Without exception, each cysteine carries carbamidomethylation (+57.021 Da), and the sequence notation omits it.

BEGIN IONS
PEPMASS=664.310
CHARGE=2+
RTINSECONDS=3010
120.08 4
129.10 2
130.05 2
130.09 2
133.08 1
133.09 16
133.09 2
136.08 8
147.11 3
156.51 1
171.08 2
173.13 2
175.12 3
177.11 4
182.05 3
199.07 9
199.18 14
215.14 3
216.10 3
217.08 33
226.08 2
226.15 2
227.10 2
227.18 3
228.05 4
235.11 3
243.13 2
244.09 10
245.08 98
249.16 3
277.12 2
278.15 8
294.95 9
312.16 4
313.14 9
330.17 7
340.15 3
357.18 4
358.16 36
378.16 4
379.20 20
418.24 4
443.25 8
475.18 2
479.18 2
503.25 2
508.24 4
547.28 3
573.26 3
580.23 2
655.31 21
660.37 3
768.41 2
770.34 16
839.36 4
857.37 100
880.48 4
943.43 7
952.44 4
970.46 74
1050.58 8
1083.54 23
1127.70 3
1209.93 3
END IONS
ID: N[Deamidated]EILSDFETMK
P(correct): 99%
Mods: deamidation on N1
Explained intensity: 77%
Protein match: E3 ubiquitin-protein ligase TRIM13 (TRIM13, O60858)
Position in protein: 198-208
Organism: Homo sapiens
Neutral mass: 1326.605 Da
Matched peaks:
y1: 147.11
y2: 278.15
y3: 379.20
y4: 508.24
y5: 655.31
y6: 770.34
y7: 857.37
y8: 970.46
y9: 1083.54
b2: 245.08
b3: 358.16
y1-H2O: 129.10
y1-NH3: 130.09
y7-H2O: 839.36
y8-H2O: 952.44
b2-NH3: 228.05
b3-H2O: 340.15
a2: 217.08
a3: 330.17
internal IL-CO: 199.18
internal EI-CO: 215.14
internal IL: 227.18
internal EI: 243.13
internal FE: 277.12
internal FET: 378.16
internal EILS: 443.25
internal SDFE: 479.18
imm. F: 120.08

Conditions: The sample analysed here came from Homo sapiens. Peptides were generated by digestion with trypsin. Peptide fragmentation: HCD.